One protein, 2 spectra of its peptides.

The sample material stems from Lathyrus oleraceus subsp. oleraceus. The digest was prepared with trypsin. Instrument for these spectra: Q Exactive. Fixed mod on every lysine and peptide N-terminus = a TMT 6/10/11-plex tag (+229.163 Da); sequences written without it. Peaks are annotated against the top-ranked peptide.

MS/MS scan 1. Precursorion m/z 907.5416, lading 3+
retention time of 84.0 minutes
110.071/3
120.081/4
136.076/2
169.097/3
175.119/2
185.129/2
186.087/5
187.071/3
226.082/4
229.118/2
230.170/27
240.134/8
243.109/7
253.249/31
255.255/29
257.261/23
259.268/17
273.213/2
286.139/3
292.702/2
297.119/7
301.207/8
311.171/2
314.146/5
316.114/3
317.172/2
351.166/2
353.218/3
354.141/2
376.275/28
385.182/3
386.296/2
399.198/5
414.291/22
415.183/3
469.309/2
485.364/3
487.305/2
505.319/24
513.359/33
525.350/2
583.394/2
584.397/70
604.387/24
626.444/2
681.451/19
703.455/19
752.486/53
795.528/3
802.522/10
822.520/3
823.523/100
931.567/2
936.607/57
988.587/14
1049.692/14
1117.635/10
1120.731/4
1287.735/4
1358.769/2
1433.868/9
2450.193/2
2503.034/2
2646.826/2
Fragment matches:
AP internal: 169.097
AL internal: 185.129
NA internal: 186.087
EG internal: 187.071
EV internal: 229.118
whole tag: 230.170
APA internal: 240.134
QN internal: 243.109
a1: 273.213
GEV internal: 286.139
b1: 301.207
APAA internal: 311.171
AQN internal: 314.146
EGE internal: 316.114
PAAL internal: 353.218
y1: 376.275
AQNA internal: 385.182
a2: 386.296
b2: 414.291
EGEV internal: 415.183
a3: 485.364
y2-H2O: 487.305
y2: 505.319
b3: 513.359
b4: 584.397
y3: 604.387
b5: 681.451
y4: 703.455
b6: 752.486
a7: 795.528
y5: 802.522
b7: 823.523
y6: 931.567
b8: 936.607
y7: 988.587
b9: 1049.692
y8: 1117.635
b10: 1120.731
y10: 1287.735
y11: 1358.769
b13: 1433.868
Candidate: ALVAPAALIAQNAGIEGEVVVEK (confidence 99%)

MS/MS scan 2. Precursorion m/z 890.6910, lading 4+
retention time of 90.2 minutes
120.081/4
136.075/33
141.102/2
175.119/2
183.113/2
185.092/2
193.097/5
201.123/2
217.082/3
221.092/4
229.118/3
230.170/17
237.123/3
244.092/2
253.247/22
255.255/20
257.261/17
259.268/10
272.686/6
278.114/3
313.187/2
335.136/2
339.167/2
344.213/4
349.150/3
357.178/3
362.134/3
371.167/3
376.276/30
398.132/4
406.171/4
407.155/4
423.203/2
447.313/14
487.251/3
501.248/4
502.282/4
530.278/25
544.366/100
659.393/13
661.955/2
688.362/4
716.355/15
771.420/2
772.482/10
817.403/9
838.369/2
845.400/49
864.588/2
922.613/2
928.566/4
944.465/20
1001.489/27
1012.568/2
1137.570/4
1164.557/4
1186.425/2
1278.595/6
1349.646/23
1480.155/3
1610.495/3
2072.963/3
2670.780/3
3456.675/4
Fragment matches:
imm Y: 136.075
GY-CO internal: 193.097
EV-CO internal: 201.123
TD internal: 217.082
GY internal: 221.092
EV internal: 229.118
whole tag: 230.170
EN internal: 244.092
y3^2: 272.686
YN internal: 278.114
GYN internal: 335.136
ENL-H2O internal: 339.167
b1: 344.213
YNA internal: 349.150
ENL internal: 357.178
y1: 376.276
GYNA internal: 406.171
YEN internal: 407.155
y2: 447.313
a3: 502.282
b3: 530.278
y3: 544.366
y4: 659.393
a4: 688.362
b4: 716.355
y5: 772.482
a5: 817.403
b5: 845.400
y7: 928.566
b6: 944.465
b7: 1001.489
b8: 1164.557
b9: 1278.595
Candidate: NGEWEVGYNAMTDTYENLVESGVIDPAK (confidence 99%)

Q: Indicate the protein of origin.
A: RuBisCO large subunit-binding protein subunit alpha, chloroplastic (P08926, Pisum sativum).

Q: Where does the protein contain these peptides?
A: ALVAPAALIAQNAGIEGEVVVEK (493-515), NGEWEVGYNAMTDTYENLVESGVIDPAK (518-545).

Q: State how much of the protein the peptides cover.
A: Residues covered: 51; residues in the protein: 587; coverage: 9%.